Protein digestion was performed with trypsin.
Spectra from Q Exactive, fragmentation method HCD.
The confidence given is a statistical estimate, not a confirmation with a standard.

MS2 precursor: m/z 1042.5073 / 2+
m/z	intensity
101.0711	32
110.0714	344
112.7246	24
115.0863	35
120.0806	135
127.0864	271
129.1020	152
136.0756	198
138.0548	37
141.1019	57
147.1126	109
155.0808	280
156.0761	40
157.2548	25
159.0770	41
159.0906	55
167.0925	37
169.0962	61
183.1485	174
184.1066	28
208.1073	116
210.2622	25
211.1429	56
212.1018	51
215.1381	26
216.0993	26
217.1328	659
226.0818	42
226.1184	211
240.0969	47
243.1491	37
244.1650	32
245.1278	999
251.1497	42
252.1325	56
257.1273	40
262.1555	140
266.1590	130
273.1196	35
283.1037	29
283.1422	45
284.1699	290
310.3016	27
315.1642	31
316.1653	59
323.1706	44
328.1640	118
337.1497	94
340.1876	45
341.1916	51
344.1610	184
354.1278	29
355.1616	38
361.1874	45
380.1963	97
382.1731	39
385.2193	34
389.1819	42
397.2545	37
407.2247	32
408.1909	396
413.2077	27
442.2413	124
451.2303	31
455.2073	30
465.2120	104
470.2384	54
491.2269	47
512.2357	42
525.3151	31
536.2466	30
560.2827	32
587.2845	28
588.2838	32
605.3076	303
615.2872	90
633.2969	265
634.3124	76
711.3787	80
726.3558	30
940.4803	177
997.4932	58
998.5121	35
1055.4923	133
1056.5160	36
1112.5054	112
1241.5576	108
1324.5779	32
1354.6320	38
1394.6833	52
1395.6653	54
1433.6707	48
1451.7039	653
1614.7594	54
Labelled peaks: 101.0711: Imm-Q | 110.0714: Imm-H | 120.0806: Imm-F | 127.0864: a2 | 129.1020: y1-H2O | 136.0756: Imm-Y | 147.1126: y1 | 155.0808: b2 | 208.1073: b3-H2O | 226.1184: b3 | 266.1590: y2-H2O | 284.1699: y2 | 316.1653: int. APF | 323.1706: b4 | 397.2545: y3 | 408.1909: int. PFY | 442.2413: a5 | 470.2384: b5 | 512.2357: int. PLE(cam)D | 525.3151: y4 | 605.3076: a6 | 615.2872: b6-H2O | 633.2969: b6 | 711.3787: y6 | 726.3558: y13 2+ | 940.4803: y9 | 1055.4923: y10 | 1241.5576: y11 | 1451.7039: y13 | 1614.7594: y14
Putative IDs:
1. GPAPFYPLE(cam)DGTAGEQLHK, probability 70%